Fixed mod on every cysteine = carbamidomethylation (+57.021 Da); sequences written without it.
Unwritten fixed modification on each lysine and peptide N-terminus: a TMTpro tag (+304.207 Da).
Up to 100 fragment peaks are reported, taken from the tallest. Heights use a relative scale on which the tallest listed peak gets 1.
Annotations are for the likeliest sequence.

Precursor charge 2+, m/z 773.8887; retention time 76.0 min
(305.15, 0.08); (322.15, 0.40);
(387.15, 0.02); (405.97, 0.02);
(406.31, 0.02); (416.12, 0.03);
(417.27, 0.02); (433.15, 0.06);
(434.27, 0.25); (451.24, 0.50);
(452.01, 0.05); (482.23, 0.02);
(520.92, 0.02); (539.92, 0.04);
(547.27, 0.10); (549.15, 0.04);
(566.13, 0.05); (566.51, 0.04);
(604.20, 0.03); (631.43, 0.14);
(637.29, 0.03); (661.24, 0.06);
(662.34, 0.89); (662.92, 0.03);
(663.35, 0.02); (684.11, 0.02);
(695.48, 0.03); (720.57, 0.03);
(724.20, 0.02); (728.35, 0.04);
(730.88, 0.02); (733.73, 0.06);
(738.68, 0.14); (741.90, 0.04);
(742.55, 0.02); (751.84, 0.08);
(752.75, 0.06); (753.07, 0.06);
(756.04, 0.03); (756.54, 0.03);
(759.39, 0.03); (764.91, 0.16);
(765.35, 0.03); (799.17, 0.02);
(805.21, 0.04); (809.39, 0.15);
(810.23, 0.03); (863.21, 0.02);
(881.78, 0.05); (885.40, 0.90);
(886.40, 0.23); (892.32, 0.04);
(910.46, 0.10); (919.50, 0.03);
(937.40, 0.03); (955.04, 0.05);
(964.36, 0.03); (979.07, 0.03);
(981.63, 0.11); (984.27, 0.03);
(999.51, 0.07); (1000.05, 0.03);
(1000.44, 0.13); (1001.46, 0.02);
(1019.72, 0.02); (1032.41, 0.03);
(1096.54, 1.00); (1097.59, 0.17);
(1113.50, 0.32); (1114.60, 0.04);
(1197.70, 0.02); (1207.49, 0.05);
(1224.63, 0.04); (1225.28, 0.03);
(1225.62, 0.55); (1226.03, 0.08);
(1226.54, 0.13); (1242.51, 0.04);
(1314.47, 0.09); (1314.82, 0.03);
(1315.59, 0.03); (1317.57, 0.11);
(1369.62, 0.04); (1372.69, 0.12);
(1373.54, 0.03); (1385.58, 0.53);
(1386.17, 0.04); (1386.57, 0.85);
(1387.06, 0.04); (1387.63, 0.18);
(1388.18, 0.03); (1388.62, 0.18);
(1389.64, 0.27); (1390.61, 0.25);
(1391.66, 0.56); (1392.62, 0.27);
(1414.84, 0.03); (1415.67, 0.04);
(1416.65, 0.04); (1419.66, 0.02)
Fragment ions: 322.15 y2 +FR, 451.24 y3 +E, 637.29 y5 +AD, 885.40 y7 +FT, 1000.44 y8 +D, 1113.50 y9 +L, 434.27 b1 +E, 547.27 b2 +L, 662.34 b3 +D, 809.39 b4 +F, 910.46 b5 +T, 981.63 b6 +A, 1096.54 b7 +D, 1225.62 b8 +E, 1372.69 b9 +F, 305.15 y2-NH3, 1207.49 b8-H2O, 406.31 a1, 764.91 prec-H2O^2+, 810.23 b4 13C, 886.40 y7 13C, 1001.46 y8 13C, 1097.59 b7 13C, 1114.60 y9 13C, 1373.54 b9 13C
Hits:
1. ELDFTADEFR (firm, 99%)
Mods: only the fixed ones
Chemical formula: C63[13C]7H104N14[15N]2O23
Intensity explained: 52%
Bond coverage: 9 of 9
Protein match: Ornithine carbamoyltransferase (KY5_6118, A0A291QHZ9)
Protein positions: 13-22
Organism: Streptomyces formicae

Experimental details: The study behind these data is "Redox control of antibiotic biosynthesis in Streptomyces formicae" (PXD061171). Species sampled: Streptomyces formicae. Recorded for this sample: material: whole-cell biomass; medium: SFM agar; time: 5 days growth. The digesting enzyme was trypsin. Instrument = Orbitrap Eclipse; fragmentation = CID. Fragment masses are of low resolution, good to about 0.5 m/z.